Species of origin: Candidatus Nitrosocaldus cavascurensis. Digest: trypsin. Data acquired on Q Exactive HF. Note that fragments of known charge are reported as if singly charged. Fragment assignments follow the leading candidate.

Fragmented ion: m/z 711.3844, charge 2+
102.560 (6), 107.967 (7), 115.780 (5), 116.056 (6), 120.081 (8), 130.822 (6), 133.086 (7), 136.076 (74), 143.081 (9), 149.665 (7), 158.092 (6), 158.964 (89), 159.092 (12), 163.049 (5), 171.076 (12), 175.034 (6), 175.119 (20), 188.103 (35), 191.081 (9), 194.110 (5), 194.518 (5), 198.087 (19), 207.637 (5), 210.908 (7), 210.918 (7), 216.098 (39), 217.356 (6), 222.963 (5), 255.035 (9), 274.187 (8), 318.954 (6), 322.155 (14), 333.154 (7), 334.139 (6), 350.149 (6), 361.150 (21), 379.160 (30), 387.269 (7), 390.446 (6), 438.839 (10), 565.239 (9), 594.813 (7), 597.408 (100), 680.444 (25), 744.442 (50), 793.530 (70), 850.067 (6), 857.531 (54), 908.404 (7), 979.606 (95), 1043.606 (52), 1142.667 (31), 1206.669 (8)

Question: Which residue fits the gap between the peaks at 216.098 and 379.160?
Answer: A residue mass of 163.063, that of tyrosine (Y), matches the observed gap of 163.062.

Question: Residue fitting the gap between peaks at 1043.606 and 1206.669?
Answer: That is a gap of 163.063, so it matches tyrosine (Y) (residue mass 163.063).

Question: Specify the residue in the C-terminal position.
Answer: Residue: arginine (R).

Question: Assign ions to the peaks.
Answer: {"175.12": "y1", "274.19": "y2", "387.27": "y3", "597.41": "y5", "744.44": "y6", "857.53": "y7", "1043.61": "y8", "1206.67": "y9", "216.10": "b2", "379.16": "b3", "565.24": "b4", "158.09": "y1-NH3", "680.44": "y6-CH4SO", "793.53": "y7-CH4SO", "979.61": "y8-CH4SO", "1142.67": "y9-CH4SO", "198.09": "b2-H2O", "361.15": "b3-H2O", "188.10": "a2", "322.16": "internal YW-CO", "350.15": "internal YW", "136.08": "immonium Y", "159.09": "immonium W"}

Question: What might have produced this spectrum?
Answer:
1. NTYWLM[+15.9949]PLIVR (99%)